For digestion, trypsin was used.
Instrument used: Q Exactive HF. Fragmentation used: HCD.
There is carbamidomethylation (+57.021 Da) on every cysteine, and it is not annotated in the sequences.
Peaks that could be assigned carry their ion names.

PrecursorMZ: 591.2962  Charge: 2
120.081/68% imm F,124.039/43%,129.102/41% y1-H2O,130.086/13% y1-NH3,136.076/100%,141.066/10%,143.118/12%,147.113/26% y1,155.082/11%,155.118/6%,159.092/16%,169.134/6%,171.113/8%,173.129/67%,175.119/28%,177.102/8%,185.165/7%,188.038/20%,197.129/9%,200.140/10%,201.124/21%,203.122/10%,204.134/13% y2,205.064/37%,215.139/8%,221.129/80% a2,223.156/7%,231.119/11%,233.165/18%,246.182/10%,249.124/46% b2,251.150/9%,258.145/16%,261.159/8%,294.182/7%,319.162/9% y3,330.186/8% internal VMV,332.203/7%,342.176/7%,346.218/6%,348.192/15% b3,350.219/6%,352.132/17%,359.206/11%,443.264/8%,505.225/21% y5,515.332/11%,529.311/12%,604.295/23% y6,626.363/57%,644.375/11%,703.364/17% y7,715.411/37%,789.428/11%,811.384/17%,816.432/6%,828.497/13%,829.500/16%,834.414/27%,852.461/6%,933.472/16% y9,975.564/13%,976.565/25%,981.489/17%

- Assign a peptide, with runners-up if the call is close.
  TFVMVVGEDGK (confidence 0.99)
Likely also present: GM[Oxidation]FIAEAGVIR [z=2] - y1 175.119, b2 205.064, b3 352.132, y5 515.332, y6 644.375, y7 715.411, y8 828.497, y9 975.564